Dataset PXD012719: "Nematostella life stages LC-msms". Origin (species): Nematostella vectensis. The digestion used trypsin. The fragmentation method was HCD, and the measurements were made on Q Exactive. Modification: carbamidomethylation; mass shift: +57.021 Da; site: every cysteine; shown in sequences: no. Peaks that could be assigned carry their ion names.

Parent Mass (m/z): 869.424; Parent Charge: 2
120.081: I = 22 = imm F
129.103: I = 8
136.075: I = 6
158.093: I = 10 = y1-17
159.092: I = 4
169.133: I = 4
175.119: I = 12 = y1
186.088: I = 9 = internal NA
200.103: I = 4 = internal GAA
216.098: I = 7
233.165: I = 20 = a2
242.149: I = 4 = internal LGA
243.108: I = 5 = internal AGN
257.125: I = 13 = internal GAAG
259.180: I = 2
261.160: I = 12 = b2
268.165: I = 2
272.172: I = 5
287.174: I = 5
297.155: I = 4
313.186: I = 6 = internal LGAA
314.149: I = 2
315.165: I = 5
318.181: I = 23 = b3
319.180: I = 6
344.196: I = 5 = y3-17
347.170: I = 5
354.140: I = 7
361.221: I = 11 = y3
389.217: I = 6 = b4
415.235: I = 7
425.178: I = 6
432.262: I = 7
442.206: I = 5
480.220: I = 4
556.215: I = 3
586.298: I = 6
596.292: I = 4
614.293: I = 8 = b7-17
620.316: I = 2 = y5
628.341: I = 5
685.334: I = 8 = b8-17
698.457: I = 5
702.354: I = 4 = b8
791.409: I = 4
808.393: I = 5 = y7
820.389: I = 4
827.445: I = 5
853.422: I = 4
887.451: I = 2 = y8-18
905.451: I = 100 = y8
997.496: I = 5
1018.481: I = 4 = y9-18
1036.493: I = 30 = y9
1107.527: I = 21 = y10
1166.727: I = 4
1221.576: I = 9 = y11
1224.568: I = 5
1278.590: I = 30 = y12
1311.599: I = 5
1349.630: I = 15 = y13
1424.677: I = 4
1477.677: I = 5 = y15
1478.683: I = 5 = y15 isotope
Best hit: FLGAAGNAMPTSCVSVR
Match probability: 0.99
Not ruled out: none
Chemical formula: C73H120N22O23S2
Calculated mass: 1736.8338 Da
Share of listed intensity explained: 71%
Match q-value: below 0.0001
Protein match: UMOD/GP2/OIT3-like D8C domain-containing protein (NEMVEDRAFT_v1g239786, A7RPI5)
Residues: 474-490
Order not fixed by the main ion series: F1-L2, T11-S12, C13-V14, S15-V16